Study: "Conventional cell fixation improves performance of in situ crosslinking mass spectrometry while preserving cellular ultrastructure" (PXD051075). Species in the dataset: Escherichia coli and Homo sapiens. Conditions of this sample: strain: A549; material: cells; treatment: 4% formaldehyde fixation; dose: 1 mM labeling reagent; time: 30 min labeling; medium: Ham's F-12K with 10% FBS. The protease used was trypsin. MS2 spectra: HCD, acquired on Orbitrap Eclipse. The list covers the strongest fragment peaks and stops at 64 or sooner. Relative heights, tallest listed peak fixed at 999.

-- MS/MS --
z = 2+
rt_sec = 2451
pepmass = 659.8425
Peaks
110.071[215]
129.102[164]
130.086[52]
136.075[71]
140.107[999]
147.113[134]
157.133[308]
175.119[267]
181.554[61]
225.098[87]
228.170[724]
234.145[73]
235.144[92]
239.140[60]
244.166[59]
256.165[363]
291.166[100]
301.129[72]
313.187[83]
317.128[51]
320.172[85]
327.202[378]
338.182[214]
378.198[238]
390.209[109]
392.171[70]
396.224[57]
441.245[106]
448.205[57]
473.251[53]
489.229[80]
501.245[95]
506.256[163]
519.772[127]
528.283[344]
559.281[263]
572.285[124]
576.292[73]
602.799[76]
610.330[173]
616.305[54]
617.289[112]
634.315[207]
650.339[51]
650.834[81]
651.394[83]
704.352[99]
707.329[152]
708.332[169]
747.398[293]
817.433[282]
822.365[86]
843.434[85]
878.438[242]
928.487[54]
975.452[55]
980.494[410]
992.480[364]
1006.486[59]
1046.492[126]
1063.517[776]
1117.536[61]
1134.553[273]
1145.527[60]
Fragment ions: 147.113 y1, 234.145 y2, 291.166 y3, 378.198 y4, 506.256 y5, 634.315 y6, 747.398 y7, 878.438 y8, 992.480 y9, 1063.517 y10, 1134.553 y11, 256.165 b2, 327.202 b3, 441.245 b4, 572.285 b5, 129.102 y1-H2O, 130.086 y1-NH3, 489.229 y5-NH3, 616.305 y6-H2O, 617.289 y6-NH3, 975.452 y9-NH3, 1046.492 y10-NH3, 1117.536 y11-NH3, 239.140 b2-NH3, 157.133 a1, 228.170 a2, 650.834 prec-H2O++, 317.128 int. ANM, 501.245 int. MLQQ
Suggested sequence: K[+56.0262]AANMLQQSGSK, probability 0.90
Modified residues: propionylation on K1 | Formula: C54H95N17O19S | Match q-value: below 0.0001 | Taxon: Homo sapiens | Measured neutral mass: 1317.670 Da | Order taken from the database: none